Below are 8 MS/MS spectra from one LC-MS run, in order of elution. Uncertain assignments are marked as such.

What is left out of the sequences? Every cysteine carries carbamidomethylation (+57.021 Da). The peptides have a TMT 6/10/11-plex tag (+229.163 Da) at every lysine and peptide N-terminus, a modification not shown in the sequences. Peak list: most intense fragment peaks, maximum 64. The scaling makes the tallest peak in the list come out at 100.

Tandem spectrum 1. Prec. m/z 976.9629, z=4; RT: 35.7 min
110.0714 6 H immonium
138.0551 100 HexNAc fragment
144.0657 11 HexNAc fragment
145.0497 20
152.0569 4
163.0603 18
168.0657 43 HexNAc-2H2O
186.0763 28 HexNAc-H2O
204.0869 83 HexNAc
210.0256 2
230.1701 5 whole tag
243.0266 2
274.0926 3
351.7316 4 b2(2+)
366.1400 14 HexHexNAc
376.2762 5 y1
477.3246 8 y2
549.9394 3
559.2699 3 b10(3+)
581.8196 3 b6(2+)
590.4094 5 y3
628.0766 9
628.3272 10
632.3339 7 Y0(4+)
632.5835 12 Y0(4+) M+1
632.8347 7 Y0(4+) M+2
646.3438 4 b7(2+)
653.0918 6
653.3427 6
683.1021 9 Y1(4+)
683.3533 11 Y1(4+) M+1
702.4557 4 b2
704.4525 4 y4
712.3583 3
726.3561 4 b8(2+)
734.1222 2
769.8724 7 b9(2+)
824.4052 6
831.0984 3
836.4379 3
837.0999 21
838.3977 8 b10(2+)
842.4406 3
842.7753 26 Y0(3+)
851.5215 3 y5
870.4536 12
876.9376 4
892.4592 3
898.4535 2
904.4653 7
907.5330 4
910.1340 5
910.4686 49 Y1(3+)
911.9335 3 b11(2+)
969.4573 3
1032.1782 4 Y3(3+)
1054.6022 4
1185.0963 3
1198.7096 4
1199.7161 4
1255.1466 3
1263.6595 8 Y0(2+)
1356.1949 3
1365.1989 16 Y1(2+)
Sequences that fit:
#1 KDTCAQECSHFNLTK with an N-glycan of about 1379 Da, composition not settled, high

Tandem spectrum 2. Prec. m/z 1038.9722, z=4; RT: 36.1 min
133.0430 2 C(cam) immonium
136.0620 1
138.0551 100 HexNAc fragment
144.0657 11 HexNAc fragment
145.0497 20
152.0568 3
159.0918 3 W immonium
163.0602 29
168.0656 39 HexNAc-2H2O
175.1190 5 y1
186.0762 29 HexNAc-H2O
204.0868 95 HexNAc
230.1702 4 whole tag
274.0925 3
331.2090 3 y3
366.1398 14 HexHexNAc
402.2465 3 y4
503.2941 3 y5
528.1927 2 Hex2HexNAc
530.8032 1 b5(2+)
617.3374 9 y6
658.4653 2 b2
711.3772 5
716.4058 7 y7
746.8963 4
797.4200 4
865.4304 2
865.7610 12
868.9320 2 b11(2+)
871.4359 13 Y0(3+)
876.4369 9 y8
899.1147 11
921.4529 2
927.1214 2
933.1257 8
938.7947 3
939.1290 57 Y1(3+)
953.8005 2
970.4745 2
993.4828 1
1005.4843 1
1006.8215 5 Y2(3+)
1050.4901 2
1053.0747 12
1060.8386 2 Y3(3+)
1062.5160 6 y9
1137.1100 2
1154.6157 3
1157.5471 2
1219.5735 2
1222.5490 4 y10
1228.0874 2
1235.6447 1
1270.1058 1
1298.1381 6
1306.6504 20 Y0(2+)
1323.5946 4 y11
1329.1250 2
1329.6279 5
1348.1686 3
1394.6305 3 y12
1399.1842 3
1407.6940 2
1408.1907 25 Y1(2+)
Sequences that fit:
#1 AKQCNGTATCWCVNTAGVR plus an N-glycan near 1541 Da; its composition is open, high

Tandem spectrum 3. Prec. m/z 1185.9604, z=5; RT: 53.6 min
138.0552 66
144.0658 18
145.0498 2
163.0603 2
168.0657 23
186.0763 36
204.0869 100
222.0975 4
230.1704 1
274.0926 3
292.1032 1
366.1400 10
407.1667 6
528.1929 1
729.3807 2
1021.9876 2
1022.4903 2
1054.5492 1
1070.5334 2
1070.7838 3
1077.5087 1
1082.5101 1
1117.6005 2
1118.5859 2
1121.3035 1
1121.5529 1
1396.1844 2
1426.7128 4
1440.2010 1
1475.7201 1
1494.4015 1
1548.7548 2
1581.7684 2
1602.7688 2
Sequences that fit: no confident match

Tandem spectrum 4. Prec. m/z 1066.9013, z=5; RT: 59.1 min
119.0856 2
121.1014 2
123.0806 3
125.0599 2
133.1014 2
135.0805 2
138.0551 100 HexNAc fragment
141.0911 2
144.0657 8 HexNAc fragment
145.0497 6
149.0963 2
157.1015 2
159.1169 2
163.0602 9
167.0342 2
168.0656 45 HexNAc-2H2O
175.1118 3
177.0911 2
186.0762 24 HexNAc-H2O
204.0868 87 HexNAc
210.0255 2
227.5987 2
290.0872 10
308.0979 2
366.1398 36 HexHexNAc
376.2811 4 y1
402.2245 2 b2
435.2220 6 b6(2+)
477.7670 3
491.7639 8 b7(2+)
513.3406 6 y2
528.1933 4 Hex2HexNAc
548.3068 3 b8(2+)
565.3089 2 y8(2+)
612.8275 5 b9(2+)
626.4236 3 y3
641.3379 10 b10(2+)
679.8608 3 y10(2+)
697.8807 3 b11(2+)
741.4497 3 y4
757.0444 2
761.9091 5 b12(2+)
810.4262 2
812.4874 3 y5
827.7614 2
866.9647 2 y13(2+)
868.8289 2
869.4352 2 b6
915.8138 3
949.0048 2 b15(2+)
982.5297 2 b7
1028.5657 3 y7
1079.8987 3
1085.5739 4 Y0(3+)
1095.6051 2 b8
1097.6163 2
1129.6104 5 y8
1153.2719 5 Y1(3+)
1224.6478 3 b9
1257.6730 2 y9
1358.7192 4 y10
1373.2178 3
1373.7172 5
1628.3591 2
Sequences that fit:
#1 GDTHTQILEGLQFNLTQTSEADIHK, glycosylated (about 2076 Da of glycan, composition uncertain), high

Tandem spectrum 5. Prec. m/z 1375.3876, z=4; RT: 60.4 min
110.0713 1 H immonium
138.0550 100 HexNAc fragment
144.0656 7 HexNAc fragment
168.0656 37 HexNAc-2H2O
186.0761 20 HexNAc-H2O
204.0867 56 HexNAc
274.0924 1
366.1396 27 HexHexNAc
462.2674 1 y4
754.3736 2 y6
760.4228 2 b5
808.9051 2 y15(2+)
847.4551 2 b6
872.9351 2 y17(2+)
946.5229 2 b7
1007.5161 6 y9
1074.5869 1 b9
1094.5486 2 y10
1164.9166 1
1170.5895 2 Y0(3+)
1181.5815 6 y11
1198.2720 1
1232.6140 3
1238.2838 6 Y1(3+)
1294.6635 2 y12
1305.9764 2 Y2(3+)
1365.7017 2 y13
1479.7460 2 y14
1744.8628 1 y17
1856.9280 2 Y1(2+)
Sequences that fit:
#1 GLCSISVGANLTTFDGAHNAISSPGVYELSSR carrying about 1988 Da of N-glycan of unsettled composition, taking the precursor as the M+1 isotope peak, high

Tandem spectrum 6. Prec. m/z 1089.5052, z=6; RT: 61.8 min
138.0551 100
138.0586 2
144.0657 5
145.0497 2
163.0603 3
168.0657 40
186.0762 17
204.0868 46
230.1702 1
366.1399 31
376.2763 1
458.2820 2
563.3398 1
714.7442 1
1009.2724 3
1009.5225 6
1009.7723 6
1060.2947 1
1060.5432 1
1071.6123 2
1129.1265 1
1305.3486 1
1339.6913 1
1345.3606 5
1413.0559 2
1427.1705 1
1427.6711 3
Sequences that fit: unknown

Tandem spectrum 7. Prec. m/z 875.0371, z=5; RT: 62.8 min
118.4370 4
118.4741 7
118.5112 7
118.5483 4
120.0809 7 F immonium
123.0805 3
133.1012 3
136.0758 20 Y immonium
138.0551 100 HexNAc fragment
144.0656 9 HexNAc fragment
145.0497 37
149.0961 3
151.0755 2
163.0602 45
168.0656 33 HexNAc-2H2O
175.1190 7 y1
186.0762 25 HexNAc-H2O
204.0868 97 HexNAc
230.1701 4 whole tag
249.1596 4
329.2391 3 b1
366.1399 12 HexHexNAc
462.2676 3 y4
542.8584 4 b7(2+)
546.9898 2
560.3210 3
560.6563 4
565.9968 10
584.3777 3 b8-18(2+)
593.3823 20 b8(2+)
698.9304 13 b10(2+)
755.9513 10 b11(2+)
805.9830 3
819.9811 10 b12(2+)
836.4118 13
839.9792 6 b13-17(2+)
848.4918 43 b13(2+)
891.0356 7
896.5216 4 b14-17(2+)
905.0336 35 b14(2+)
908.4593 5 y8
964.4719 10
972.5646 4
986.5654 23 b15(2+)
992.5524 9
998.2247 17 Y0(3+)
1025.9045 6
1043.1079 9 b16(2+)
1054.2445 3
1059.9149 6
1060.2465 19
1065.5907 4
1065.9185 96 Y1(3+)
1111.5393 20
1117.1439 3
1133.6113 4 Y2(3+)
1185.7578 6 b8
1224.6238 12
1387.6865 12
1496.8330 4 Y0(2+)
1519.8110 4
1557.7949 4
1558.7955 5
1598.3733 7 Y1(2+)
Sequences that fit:
#1 VILRPYLTPNNQGLYIFQGN(+1378.48)STVR, high
Mods: an N-glycan of composition HexNAc2Hex6 on N20; Backbone bonds with an ion: 12 of 23; Taxon: Mus musculus

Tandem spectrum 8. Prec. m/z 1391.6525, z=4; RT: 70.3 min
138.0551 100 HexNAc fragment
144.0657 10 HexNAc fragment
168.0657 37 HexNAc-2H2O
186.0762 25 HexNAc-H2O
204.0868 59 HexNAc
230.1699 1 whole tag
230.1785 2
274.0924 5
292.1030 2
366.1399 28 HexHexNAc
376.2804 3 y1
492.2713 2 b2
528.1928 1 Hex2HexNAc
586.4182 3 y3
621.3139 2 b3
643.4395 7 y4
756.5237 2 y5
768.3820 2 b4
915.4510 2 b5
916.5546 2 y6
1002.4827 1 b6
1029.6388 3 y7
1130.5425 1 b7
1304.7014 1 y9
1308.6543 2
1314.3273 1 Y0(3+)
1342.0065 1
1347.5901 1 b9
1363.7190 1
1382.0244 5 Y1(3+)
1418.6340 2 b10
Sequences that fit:
#1 FDEFFSQGCAPGYEKNSTLCDLCIGPLK plus an N-glycan near 1623 Da; its composition is open, high

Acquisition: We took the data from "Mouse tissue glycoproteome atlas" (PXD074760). Sample organism: Mus musculus. This study builds a tissue-resolved N-glycoproteome and proteome atlas of adult male and female C57BL/6N mice across 19 tissues to find sex-linked glycosylation differences. For each tissue, digests from five male and five female mice plus a pooled reference were TMT11plex-labelled, then analysed as HILIC-enriched glycopeptide and unenriched peptide fractions. RIPA lysis, acetone precipitation, reduction/alkylation, trypsin digestion, TMT11plex labelling per tissue (5 male, 5 female, pooled reference), ZIC-HILIC glycopeptide enrichment; nanoLC on Aurora column, Orbitrap Exploris 240, positive DDA, stepped HCD for glycopeptides. Sample conditions: strain: C57BL/6N; material: small intestine; extract: glycopeptide enriched (ZIC-HILIC); sex: 5 male and 5 female mice plus pooled reference in one TMT set. Cleaved with trypsin. Peptides were fragmented with HCD and the spectra were recorded on Orbitrap Exploris 240.